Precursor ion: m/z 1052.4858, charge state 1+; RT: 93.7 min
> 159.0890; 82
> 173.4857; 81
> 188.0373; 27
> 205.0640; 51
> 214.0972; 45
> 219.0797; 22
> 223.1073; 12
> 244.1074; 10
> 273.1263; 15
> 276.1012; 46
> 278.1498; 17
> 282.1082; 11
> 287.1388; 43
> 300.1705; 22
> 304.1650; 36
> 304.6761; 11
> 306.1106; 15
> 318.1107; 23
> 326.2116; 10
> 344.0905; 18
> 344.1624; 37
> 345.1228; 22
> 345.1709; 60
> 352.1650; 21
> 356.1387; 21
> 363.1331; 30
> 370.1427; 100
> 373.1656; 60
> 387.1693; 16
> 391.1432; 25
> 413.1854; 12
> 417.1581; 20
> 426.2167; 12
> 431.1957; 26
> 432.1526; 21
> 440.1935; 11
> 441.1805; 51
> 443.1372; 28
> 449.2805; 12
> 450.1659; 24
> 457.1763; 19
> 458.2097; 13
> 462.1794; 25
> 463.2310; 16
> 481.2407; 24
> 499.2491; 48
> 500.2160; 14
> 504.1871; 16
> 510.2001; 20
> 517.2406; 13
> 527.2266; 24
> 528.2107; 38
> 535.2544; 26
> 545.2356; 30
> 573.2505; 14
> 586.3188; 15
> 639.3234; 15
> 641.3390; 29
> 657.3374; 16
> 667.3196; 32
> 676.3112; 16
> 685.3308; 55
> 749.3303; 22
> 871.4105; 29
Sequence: GM(ox)ASSIWWV, probability 50%; alternatively GM(ox)ASSLWWV, probability 50%
Peak identities (top candidate): 159.0890 -> imm W | 205.0640 -> b2 | 276.1012 -> b3 | 304.1650 -> y2 | 306.1106 -> int(M(ox)AS) | 345.1228 -> b4-18 | 363.1331 -> b4 | 432.1526 -> b5-18 | 450.1659 -> b5 | 499.2491 -> b6-64 | 545.2356 -> b6-18 | 685.3308 -> b7-64 | 749.3303 -> b7 | 871.4105 -> b8-64

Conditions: organism=Homo sapiens. Conditions of this sample: run type: fraction series; strain: SK-N-MC expressing HLA-A*02:01; material: cells; health: Ewing sarcoma; treatment: untreated; extract: HLA class I peptides (bb7.2 immunoprecipitation); fraction: 9. Proteolytic digestion was not part of the sample preparation. These spectra were measured on Orbitrap Fusion.